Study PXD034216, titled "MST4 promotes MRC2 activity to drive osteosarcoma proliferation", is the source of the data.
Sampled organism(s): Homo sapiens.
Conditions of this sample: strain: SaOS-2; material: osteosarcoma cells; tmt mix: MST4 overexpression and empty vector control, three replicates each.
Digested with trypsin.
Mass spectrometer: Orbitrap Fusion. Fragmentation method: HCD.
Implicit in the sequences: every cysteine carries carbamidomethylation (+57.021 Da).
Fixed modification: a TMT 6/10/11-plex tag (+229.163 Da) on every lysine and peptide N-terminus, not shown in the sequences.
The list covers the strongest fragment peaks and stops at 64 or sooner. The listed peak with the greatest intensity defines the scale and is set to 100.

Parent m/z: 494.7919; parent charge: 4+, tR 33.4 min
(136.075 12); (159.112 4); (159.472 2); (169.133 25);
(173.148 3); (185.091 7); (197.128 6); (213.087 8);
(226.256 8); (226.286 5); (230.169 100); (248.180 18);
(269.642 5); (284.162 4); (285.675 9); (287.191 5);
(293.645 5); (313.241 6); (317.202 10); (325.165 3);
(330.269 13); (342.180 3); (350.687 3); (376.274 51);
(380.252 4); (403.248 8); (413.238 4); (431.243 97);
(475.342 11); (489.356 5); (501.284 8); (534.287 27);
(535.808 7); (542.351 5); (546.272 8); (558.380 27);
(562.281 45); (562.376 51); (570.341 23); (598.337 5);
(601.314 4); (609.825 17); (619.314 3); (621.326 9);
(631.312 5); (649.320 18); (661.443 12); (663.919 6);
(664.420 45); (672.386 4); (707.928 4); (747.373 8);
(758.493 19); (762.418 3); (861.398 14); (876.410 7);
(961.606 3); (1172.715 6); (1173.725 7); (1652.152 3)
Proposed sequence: SNMSPDKPVSVK
Reliability: 99%
Modifications: only the fixed ones; Chemical formula: C78[13C]12H153N18[15N]3O25S; Precursor mass error: +0.2 ppm; Backbone bonds with an ion: 10 of 11
Peak labels: int. PV-CO 169.133 | int. SP 185.091 | int. PV 197.128 | int. PD 213.087 | intact tag 230.169 | int. PVS 284.162 | b1 317.202 | y1 376.274 | a2 403.248 | b2-H2O 413.238 | b2 431.243 | y2 475.342 | a3 534.287 | y6++ 558.380 | b3 562.281 | y3 562.376 | int. PDK 570.341 | b7-NH3++ 601.314 | b7++ 609.825 | b4-H2O 631.312 | b4 649.320 | y4 661.443 | y8++ 664.420 | y9++ 707.928 | y5 758.493 | b6 861.398